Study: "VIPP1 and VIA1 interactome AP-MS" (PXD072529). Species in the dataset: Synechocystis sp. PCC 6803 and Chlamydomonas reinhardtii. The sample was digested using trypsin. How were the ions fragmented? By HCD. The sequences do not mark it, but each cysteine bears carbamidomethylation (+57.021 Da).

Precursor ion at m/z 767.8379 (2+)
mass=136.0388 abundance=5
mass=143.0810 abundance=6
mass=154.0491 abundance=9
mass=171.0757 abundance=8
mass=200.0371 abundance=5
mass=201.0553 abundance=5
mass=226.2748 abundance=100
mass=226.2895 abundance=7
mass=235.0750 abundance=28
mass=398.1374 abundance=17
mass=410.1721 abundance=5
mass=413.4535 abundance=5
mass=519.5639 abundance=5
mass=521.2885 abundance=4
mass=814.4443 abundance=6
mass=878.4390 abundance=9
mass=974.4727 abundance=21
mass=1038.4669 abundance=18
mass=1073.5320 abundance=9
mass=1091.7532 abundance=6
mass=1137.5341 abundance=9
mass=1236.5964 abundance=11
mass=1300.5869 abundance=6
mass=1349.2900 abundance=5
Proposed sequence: SM(+15.99)YVCTTM(+15.99)GPSLR
Conf.: 0.90
Not ruled out: none close
Formula: C62H103N17O22S3
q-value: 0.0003
Protein: Ribosomal protein (CHLRE_02g088900v5, A8I8Z4)
Position in protein: 271-283
Ion assignments:
mass=136.0388 abundance=5 ann=?
mass=143.0810 abundance=6 ann=?
mass=154.0491 abundance=9 ann=?
mass=171.0757 abundance=8 ann=b2-CH4SO
mass=200.0371 abundance=5 ann=?
mass=201.0553 abundance=5 ann=?
mass=226.2748 abundance=100 ann=?
mass=226.2895 abundance=7 ann=?
mass=235.0750 abundance=28 ann=b2
mass=398.1374 abundance=17 ann=b3
mass=410.1721 abundance=5 ann=int. M(+15.99)YV
mass=413.4535 abundance=5 ann=?
mass=519.5639 abundance=5 ann=?
mass=521.2885 abundance=4 ann=?
mass=814.4443 abundance=6 ann=y8-CH4SO
mass=878.4390 abundance=9 ann=y8
mass=974.4727 abundance=21 ann=y9-CH4SO
mass=1038.4669 abundance=18 ann=y9
mass=1073.5320 abundance=9 ann=y10-CH4SO
mass=1091.7532 abundance=6 ann=?
mass=1137.5341 abundance=9 ann=y10
mass=1236.5964 abundance=11 ann=y11-CH4SO
mass=1300.5869 abundance=6 ann=y11
mass=1349.2900 abundance=5 ann=?